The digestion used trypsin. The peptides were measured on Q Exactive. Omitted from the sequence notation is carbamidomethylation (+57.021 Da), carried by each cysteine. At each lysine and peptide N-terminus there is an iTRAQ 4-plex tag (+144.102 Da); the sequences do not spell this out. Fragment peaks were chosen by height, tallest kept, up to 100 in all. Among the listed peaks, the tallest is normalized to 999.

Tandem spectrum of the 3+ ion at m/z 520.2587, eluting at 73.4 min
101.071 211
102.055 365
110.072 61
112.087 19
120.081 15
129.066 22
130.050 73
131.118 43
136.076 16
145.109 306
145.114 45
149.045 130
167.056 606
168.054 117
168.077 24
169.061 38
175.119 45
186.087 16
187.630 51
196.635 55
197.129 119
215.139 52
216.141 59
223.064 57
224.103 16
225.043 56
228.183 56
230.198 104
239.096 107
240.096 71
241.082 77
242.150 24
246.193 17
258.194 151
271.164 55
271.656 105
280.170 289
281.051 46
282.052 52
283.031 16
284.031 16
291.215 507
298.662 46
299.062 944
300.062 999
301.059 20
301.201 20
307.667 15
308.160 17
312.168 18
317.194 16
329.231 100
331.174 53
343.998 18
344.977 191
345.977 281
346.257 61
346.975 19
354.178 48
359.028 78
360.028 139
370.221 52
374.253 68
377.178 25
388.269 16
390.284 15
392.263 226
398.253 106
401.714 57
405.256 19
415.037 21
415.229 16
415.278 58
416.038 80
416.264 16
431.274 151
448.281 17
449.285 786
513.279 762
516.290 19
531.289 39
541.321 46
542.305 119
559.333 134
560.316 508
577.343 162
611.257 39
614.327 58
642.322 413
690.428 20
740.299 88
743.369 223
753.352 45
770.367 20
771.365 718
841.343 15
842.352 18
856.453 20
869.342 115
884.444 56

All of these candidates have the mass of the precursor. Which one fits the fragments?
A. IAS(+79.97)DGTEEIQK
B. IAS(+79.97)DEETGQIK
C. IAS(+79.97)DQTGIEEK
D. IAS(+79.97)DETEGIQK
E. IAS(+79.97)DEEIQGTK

Selected: E, IAS(+79.97)DEEIQGTK. Matched b and y ions stand at 4 for A, 7 for B, 4 for C, 6 for D and 11 for E.

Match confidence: secure, 99%
Matched peaks: 101.071 = Q immonium, 102.055 = E immonium, 145.109 = intact tag, 186.087 = int. QG, 187.630 = y2-H2O(2+), 196.635 = y2(2+), 216.141 = y3-H2O(2+), 230.198 = a1, 242.150 = int. IQ, 258.194 = b1, 280.170 = y4-H2O(2+), 283.031 = int. S(+79.97)D, 291.215 = y1, 329.231 = b2, 374.253 = y2-H2O, 392.263 = y2, 398.253 = b3-H3PO4, 431.274 = y3-H2O, 449.285 = y3, 513.279 = b4-H3PO4, 559.333 = y4-H2O, 560.316 = y4-NH3, 577.343 = y4, 611.257 = b4, 642.322 = b5-H3PO4, 690.428 = y5, 740.299 = b5, 771.365 = b6-H3PO4, 841.343 = a6, 869.342 = b6, 884.444 = b7-H3PO4